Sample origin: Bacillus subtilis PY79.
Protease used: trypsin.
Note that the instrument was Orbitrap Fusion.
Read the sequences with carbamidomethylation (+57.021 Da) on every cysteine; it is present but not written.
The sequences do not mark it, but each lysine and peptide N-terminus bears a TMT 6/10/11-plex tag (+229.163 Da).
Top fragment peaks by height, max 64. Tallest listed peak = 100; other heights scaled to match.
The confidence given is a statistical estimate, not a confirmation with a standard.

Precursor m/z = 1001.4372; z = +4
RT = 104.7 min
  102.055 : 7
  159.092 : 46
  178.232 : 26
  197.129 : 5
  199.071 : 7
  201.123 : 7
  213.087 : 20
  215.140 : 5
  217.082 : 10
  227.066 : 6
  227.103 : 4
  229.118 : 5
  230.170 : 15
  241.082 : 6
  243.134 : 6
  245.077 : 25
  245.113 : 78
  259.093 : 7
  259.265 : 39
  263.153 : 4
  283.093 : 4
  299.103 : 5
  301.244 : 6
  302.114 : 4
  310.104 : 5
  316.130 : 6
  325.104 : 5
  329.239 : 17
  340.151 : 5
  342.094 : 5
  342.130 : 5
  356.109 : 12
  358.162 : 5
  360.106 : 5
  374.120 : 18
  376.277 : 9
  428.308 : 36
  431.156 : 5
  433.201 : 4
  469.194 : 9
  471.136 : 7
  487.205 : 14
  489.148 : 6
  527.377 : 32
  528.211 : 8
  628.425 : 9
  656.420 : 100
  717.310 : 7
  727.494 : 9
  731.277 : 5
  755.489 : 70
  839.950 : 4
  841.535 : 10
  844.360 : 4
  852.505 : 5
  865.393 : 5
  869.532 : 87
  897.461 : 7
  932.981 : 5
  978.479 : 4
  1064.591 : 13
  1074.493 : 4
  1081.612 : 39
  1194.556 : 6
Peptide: VVVEVNPDWEEDDEEDWEDELDEELEDINPE, 90%
Modifications: only the fixed ones
Theoretical neutral mass: 4001.7065 Da
Backbone bonds with an ion: 8 of 30
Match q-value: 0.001
Protein match: Spore coat protein E (cotE, P14016)
Protein positions: 143-173
Species: Bacillus subtilis
Cleavage: one end was not made by the enzyme
Marked peaks:
  102.055 : 7 = immonium E
  159.092 : 46 = immonium W
  178.232 : 26 = ?
  197.129 : 5 = ?
  199.071 : 7 = ?
  201.123 : 7 = int(VE-CO)
  213.087 : 20 = int(PD)
  215.140 : 5 = int(EL-CO)
  217.082 : 10 = int(ED-CO)
  227.066 : 6 = int(ED-H2O)
  227.103 : 4 = y_2-H2O
  229.118 : 5 = int(VE)
  230.170 : 15 = intact tag
  241.082 : 6 = int(EE-H2O)
  243.134 : 6 = int(EL)
  245.077 : 25 = int(ED)
  245.113 : 78 = y_2
  259.093 : 7 = int(EE)
  259.265 : 39 = ?
  263.153 : 4 = ?
  283.093 : 4 = ?
  299.103 : 5 = ?
  301.244 : 6 = a_1
  302.114 : 4 = int(DW)
  310.104 : 5 = ?
  316.130 : 6 = int(WE)
  325.104 : 5 = ?
  329.239 : 17 = b_1
  340.151 : 5 = int(DEL-H2O)
  342.094 : 5 = int(EDD-H2O)
  342.130 : 5 = y_3-NH3
  356.109 : 12 = int(EED-H2O)
  358.162 : 5 = int(DEL)
  360.106 : 5 = int(EDD)
  374.120 : 18 = int(EED)
  376.277 : 9 = ?
  428.308 : 36 = b_2
  431.156 : 5 = int(DWE)
  433.201 : 4 = ?
  469.194 : 9 = ?
  471.136 : 7 = ?
  487.205 : 14 = int(EDEL)
  489.148 : 6 = int(EEDD)
  527.377 : 32 = b_3
  528.211 : 8 = int(PDWE)
  628.425 : 9 = a_4
  656.420 : 100 = b_4
  717.310 : 7 = ?
  727.494 : 9 = a_5
  731.277 : 5 = ?
  755.489 : 70 = b_5
  839.950 : 4 = ?
  841.535 : 10 = a_6
  844.360 : 4 = ?
  852.505 : 5 = b_6-NH3
  865.393 : 5 = ?
  869.532 : 87 = b_6
  897.461 : 7 = ?
  932.981 : 5 = ?
  978.479 : 4 = ?
  1064.591 : 13 = b_8-NH3
  1074.493 : 4 = ?
  1081.612 : 39 = b_8
  1194.556 : 6 = ?